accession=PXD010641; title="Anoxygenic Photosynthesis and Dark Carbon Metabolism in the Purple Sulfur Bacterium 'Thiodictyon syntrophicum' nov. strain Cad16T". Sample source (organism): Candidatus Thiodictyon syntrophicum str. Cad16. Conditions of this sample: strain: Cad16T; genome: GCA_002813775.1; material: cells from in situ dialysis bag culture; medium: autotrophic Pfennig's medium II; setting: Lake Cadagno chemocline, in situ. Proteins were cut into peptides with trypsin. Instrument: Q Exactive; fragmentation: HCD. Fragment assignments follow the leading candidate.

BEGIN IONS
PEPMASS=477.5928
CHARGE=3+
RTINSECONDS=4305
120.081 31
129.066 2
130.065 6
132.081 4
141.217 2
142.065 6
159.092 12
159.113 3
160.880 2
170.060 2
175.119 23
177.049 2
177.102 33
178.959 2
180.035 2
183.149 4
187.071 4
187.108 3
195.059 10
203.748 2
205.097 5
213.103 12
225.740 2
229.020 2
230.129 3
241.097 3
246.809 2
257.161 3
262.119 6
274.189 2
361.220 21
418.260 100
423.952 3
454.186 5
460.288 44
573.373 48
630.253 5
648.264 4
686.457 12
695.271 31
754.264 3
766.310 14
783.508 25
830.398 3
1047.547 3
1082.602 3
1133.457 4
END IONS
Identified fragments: 175.12 y1+ | 274.19 y2+ | 361.22 y3+ | 460.29 y4+ | 573.37 y5+ | 686.46 y6+ | 783.51 y7+ | 205.10 b2+ | 262.12 b3+ | 648.26 b7+ | 257.16 y2-NH3+ | 630.25 b7-H2O+ | 177.10 a2+ | 129.07 internal GA | 159.11 internal VS-CO | 187.07 internal AD | 187.11 internal VS | 120.08 imm F
Match: GFGAADEPLLVSVR
Confidence: 0.99
Molecular formula: C64H103N17O20
Precursor error: +0.0 ppm
Intensity explained: 53%
Bond coverage: 9 of 13
Source protein: Pyruvate, phosphate dikinase (THSYN_04510, A0A2K8U4G1)
Residues: 84-97
Residues the ladder does not order: G1-F2, A4-E7